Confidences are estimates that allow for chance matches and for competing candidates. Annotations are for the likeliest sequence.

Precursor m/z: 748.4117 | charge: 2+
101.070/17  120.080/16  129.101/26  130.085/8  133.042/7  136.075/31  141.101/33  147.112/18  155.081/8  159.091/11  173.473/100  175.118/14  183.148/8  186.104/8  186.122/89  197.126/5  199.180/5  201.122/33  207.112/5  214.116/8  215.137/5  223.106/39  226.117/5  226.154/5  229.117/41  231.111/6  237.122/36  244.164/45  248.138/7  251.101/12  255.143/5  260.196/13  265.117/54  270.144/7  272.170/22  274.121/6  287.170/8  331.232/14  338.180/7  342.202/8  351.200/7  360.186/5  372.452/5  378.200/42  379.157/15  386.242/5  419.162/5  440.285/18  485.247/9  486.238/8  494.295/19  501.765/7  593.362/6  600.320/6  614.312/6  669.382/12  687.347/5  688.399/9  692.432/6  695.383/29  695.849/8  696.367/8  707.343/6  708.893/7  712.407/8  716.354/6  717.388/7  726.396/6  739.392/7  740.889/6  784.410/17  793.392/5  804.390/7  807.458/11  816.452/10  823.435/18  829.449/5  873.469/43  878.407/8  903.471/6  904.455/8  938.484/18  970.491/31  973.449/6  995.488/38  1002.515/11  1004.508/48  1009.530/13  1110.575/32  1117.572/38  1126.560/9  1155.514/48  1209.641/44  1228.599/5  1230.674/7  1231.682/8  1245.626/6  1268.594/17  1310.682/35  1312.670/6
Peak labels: 147.112 -> y1 +K, 260.196 -> y2 +L, 331.232 -> y3 +A, 494.295 -> y4 +Y, 593.362 -> y5 +V, 692.432 -> y6 +V, 807.458 -> y7 +D, 938.484 -> y8 +M, 1009.530 -> y9 +A, 1110.575 -> y10 +T, 1209.641 -> y11 +V, 1310.682 -> y12 +T, 186.122 -> b1 +(+57.02)-K, 287.170 -> b2 +T, 386.242 -> b3 +V, 804.390 -> b7, 1002.515 -> b9 +VV, 501.765 -> b9^2, 129.101 -> y1-H2O, 130.085 -> y1-NH3, 270.144 -> b2-NH3, 739.392 -> prec-H2O^2, 136.075 -> imm. Y
Likeliest peptide: (+57.02)-KTVTAMDVVYALK, probability 0.55; K(+57.02)TVTAMDVVYALK, probability 0.30
Same sequence; the site is what is uncertain.
Measured neutral mass: 1494.809 Da

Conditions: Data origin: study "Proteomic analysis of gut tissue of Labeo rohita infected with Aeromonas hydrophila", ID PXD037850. The sample material stems from Labeo rohita. Recorded for this sample: material: intestine tissue; treatment: vehicle (PBS injection); time: 48 hours post infection. Cleavage enzyme: trypsin. Instrument and fragmentation method: Orbitrap Fusion, HCD.